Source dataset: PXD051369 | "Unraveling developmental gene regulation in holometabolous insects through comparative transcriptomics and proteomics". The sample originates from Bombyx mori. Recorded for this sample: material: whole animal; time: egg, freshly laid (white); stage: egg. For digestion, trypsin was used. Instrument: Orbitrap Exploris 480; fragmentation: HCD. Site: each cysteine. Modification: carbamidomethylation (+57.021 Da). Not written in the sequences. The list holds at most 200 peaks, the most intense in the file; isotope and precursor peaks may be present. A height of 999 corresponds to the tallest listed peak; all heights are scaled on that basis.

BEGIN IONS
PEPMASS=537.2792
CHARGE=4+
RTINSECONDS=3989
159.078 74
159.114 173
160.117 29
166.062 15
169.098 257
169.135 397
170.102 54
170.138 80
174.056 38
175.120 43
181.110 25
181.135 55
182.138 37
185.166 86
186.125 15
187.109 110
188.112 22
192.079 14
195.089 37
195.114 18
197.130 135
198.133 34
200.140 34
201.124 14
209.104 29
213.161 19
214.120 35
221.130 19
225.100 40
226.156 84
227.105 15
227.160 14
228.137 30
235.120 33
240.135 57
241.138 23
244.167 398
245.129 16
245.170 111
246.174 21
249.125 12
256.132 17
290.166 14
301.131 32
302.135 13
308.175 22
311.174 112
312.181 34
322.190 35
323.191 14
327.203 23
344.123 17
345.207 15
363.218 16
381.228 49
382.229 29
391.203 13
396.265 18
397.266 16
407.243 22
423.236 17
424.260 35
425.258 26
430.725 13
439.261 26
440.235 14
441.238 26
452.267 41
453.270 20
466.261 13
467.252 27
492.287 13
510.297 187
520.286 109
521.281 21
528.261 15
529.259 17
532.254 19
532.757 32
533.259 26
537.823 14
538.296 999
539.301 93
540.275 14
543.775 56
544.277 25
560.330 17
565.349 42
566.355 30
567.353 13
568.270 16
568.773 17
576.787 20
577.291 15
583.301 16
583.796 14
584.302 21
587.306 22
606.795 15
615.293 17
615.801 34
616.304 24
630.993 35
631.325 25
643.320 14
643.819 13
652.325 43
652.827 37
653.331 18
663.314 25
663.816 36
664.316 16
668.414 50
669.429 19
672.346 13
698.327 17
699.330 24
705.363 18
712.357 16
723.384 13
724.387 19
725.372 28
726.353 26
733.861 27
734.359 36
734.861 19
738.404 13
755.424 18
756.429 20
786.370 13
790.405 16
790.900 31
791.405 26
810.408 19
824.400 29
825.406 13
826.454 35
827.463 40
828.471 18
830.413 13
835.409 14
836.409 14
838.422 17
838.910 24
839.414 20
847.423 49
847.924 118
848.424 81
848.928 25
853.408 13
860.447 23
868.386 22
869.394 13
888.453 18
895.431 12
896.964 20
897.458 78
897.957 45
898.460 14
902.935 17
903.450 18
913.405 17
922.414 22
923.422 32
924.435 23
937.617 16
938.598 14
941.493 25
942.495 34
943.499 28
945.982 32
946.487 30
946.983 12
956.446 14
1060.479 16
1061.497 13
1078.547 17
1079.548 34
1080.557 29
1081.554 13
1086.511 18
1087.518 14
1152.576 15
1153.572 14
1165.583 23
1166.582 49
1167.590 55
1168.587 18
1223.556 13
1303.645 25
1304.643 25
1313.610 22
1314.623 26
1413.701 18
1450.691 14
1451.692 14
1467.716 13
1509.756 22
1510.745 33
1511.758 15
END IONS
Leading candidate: VSAPVNLYHSHDAW[Trp->Kynurenin]LAHPK
Estimated confidence: 90%
Competing matches: n/a
Monoisotopic mass: 2145.0756 Da
Protein's organism: Bombyx mori
Residues whose order the peaks leave open: V1-S2, A3-H9, D12-A13, P18-K19
Peak labels: 159.114 a2; 160.117 a2 M+1; 169.098 b2-H2O; 170.102 b2-H2O M+1; 187.109 b2; 188.112 b2 M+1; 226.156 y2-H2O; 227.160 y2-H2O M+1; 240.135 b3-H2O; 241.138 b3-H2O M+1; 244.167 y2; 245.170 y2 M+1; 246.174 y2 M+2; 256.132 internal SAP; 311.174 internal PVN; 322.190 internal LAH; 323.191 internal LAH M+1; 327.203 internal VNL; 363.218 y3-H2O; 381.228 y3; 391.203 internal NLY; 424.260 internal PVNL; 452.267 y4; 453.270 y4 M+1; 528.261 internal NLYH; 565.349 y5; 566.355 y5 M+1; 583.301 y10++; 724.387 internal PVNLYH; 738.404 y6-NH3; 755.424 y6; 847.924 b15++; 848.424 b15++ M+1; 848.928 b15++ M+2; 941.493 y8; 1078.547 y9; 1165.583 y10